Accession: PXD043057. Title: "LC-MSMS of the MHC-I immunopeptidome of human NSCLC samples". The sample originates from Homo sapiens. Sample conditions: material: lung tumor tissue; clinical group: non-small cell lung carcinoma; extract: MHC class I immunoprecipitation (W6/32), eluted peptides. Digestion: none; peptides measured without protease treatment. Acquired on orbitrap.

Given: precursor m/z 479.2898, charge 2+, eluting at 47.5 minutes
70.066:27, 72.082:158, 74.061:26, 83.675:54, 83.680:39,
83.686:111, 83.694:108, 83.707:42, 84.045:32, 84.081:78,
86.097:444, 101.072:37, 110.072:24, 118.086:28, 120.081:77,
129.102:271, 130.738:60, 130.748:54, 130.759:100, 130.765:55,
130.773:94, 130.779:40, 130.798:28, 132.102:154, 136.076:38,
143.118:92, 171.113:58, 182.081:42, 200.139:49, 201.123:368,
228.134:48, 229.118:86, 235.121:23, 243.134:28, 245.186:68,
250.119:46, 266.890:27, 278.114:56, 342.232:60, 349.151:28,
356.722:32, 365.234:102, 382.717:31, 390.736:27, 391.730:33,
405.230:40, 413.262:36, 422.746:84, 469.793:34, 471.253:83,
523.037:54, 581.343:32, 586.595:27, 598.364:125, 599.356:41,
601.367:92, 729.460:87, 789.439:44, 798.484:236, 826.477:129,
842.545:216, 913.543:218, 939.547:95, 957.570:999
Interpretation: DLKNKNLL - 99%
PTMs: none; Calculated monoisotopic mass: 956.5655 Da; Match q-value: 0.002; Source protein: Upstream stimulatory factor 1 (USF1, P22415); Location: 284-291; Taxon: Homo sapiens; Stretches of unproven order: none
Peaks accounted for: 957.57 p | 86.10 L/I immonium | 201.12 a2 | 798.48 a7 | 842.55 y7 | 132.10 y1 | 826.48 b7 | 365.23 y6 2+ | 601.37 y5 | 729.46 y6 | 229.12 b2 | 471.25 b4 | 84.08 K-NH3 immonium | 245.19 y2 | 599.36 b5 | 405.23 b7-NH3 2+ | 413.26 y7-NH3 2+ | 581.34 b5-H2O | 356.72 y6-NH3 2+